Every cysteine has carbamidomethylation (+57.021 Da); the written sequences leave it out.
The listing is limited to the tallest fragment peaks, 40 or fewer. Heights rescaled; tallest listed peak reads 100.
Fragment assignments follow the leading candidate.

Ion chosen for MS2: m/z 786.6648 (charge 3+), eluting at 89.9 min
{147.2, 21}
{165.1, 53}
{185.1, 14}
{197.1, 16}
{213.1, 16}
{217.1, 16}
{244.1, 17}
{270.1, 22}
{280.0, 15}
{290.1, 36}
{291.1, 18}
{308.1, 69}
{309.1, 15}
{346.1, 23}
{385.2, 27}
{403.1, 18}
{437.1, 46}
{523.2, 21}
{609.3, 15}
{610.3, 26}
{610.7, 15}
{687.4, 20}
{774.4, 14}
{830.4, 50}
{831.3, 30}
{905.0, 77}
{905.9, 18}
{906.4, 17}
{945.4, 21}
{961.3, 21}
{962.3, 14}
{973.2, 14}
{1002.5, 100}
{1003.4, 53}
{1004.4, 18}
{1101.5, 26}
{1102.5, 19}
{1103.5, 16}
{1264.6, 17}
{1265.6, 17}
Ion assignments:
147.2,y1 +K
523.2,y4 +YRG
610.3,y5 +S
830.4,y7 +GY
945.4,y8 +D
1002.5,y9 +G
1101.5,y10 +V
1264.6,y11 +Y
905.0,y16^2+
961.3,y17^2+ +I
308.1,b2 +FC
437.1,b3 +E
290.1,b2-H2O
906.4,a8
831.3,y7 iso1
1003.4,y9 iso1
1102.5,y10 iso1
1265.6,y11 iso1
Candidates, best first:
1. FCEIGPDDCYVGDGYSYRGK [very strong, 99%]
Modifications: only the fixed ones; Share of listed intensity explained: 62%; Bonds covered: 11 of 19; Source protein: Factor VII-activating protease (Habp2, Q8K0D2); Order not shown by the fragments: F1-C2, G5-C9, G14-Y15, Y17-G19

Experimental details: The sample is from Mus musculus. Digested with trypsin. Fragment m/z values are accurate only to about 0.5.